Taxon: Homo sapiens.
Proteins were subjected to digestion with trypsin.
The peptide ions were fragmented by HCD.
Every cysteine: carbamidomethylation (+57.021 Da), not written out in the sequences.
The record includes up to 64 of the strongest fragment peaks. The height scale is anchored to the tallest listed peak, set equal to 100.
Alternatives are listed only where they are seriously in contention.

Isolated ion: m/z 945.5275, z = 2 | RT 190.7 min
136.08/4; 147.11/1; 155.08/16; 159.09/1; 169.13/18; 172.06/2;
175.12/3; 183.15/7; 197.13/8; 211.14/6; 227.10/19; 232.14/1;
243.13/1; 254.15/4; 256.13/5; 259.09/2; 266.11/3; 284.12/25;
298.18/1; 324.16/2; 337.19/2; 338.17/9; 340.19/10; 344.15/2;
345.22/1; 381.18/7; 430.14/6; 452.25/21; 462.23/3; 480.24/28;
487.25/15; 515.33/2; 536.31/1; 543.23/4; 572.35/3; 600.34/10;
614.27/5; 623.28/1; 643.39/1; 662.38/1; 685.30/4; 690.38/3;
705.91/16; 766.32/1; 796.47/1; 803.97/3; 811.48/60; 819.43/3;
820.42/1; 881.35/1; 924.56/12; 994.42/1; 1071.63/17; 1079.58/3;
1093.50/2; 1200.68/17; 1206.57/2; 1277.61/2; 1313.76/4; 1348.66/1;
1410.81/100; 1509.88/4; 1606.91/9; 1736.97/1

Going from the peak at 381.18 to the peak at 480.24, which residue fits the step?
Delta = 99.06; match: valine (V) (residue mass 99.07).

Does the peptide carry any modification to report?
The answer is no.

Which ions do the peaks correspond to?
175.12 [y1 +R], 232.14 [y2 +G], 345.22 [y3 +L], 515.33 [y5 +GL], 643.39 [y6 +Q], 811.48 [y8 +PA], 924.56 [y9 +I], 1071.63 [y10 +F], 1200.68 [y11 +E], 1313.76 [y12 +L], 1410.81 [y13 +P], 705.91 [y13++], 1509.88 [y14 +V], 803.97 [y15++ +P], 155.08 [b2 +GP], 284.12 [b3 +E], 381.18 [b4 +P], 480.24 [b5 +V], 690.38 [b7 +PL], 819.43 [b8 +E], 1079.58 [b10 +FI], 266.11 [b3-H2O], 462.23 [b5-H2O], 256.13 [a3], 452.25 [a5], 662.38 [a7], 169.13 [int(PV-CO)], 183.15 [int(PL-CO)], 197.13 [int(PV)], 211.14 [int(PL)], 227.10 [int(PE)], 243.13 [int(LE)], 324.16 [int(PEP)], 340.19 [int(PLE)], 487.25 [int(PLEF)], 536.31 [int(PVPLE)], 600.34 [int(PLEFI)]

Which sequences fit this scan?
GPEPVPLEFIPAQGLLGR [99%]